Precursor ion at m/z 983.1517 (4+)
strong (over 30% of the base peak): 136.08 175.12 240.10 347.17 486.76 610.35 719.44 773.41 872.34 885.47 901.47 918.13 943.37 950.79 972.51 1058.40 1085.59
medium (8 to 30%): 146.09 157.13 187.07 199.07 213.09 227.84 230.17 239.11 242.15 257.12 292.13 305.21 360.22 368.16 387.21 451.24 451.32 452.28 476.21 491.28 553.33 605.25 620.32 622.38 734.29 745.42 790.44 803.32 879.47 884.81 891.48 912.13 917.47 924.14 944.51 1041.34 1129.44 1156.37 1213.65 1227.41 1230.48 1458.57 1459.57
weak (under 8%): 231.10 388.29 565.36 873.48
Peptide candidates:
1. [+304.2071]-FTGYQAIQQQSSSETEGEGGNTADAS[+79.9663]S[+79.9663]EEEGDR | secure, 99%
PTMs: a TMTpro tag on the N-terminus, phosphorylation on S26 and phosphorylation on S27; Elemental formula: C146[13C]7H236N42[15N]2O73P2; Calculated mass: 3928.5758 Da; Bond coverage: 13 of 32; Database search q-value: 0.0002; From protein: Hepatoma-derived growth factor-related protein 3 (HDGFL3, Q9Y3E1); Position in protein: 96-128; Protein's organism: Homo sapiens; Order not shown by the fragments: Q9-S27, G31-D32
Peak labels: 136.08 [immonium Y], 175.12 [y(1)], 187.07 [internal-EG], 213.09 [internal-ET-H2O], 231.10 [internal-ET], 242.15 [internal-IQ], 257.12 [internal-QQ], 292.13 [internal-YQ], 305.21 [cleaved tag], 347.17 [y(3)], 452.28 [b(1)], 476.21 [y(4)], 553.33 [b(2)], 605.25 [y(5)], 610.35 [b(3)], 734.29 [y(6)], 745.42 [a(4)], 773.41 [b(4)], 803.32 [y(7)-H3PO4], 873.48 [a(5)], 901.47 [b(5)], 944.51 [a(6)], 972.51 [b(6)], 1041.34 [y(9)-H3PO4], 1085.59 [b(7)], 1156.37 [y(10)-H3PO4], 1213.65 [b(8)], 1227.41 [y(11)-H3PO4]

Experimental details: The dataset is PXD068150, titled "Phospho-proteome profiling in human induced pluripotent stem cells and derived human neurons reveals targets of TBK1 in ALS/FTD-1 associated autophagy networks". The sample material stems from Homo sapiens. Conditions of this sample: method: TMTpro 18-plex, Orbitrap HCD MS2. Peptides were generated by digestion with trypsin. Fragmentation by HCD.